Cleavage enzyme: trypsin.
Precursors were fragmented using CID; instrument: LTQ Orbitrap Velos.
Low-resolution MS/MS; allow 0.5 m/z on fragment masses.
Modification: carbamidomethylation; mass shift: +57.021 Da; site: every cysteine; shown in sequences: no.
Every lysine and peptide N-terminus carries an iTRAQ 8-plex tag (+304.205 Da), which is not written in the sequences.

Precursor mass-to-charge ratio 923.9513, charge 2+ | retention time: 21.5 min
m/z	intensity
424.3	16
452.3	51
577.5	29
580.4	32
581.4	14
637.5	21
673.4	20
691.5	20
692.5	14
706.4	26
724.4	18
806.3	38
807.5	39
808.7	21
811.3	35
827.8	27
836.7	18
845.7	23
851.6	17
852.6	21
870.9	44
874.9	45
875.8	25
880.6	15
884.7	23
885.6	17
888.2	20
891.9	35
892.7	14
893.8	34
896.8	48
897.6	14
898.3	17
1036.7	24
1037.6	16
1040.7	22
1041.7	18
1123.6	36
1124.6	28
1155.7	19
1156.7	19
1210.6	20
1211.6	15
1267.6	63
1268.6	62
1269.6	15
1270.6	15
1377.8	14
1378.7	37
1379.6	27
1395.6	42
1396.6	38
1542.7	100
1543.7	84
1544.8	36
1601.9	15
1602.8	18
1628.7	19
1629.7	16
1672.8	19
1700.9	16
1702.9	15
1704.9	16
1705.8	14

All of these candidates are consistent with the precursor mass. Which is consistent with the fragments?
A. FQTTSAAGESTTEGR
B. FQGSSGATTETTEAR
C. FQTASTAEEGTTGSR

Choose B, FQGSSGATTETTEAR.

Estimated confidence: 0.99
Fragment matches:
- 424.3: a_1
- 452.3: b_1
- 577.5: y_5
- 580.4: b_2
- 581.4: b_2 iso1
- 637.5: b_3
- 706.4: y_6 or b_4-H2O
- 724.4: b_4
- 807.5: y_7
- 811.3: b_5
- 851.6: b_6-NH3
- 1036.7: y_10
- 1037.6: y_10 iso1
- 1040.7: b_8
- 1041.7: b_8 iso1
- 1123.6: y_11
- 1210.6: y_12
- 1211.6: y_12 iso1
- 1267.6: y_13
- 1268.6: y_13 iso1
- 1270.6: b_10
- 1377.8: y_14-H2O
- 1395.6: y_14
- 1396.6: y_14 iso1
- 1601.9: b_13
- 1602.8: b_13 iso1
- 1672.8: b_14